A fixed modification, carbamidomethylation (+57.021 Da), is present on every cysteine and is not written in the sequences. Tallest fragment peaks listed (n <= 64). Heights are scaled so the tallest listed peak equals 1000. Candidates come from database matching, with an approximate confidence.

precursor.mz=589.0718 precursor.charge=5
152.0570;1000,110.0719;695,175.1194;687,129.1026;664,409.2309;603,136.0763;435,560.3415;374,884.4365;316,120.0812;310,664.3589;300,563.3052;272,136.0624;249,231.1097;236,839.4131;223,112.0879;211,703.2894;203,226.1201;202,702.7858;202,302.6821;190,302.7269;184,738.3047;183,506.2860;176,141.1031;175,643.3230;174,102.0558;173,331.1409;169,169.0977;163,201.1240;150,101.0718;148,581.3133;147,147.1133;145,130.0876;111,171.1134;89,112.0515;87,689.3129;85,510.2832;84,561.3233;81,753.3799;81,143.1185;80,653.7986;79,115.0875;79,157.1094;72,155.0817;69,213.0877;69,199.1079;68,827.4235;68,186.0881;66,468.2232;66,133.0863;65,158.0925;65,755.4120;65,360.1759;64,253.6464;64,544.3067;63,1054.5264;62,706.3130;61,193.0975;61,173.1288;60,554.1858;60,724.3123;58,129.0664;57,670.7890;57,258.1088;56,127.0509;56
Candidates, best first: none found

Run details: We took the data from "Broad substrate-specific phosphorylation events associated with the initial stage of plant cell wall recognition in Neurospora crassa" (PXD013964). The sample comes from Neurospora crassa. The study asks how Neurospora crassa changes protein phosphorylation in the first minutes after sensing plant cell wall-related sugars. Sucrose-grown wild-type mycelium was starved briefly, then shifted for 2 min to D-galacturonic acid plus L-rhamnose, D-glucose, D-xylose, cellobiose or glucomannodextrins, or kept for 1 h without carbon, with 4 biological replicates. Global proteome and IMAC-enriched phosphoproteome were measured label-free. Spectra from Q Exactive.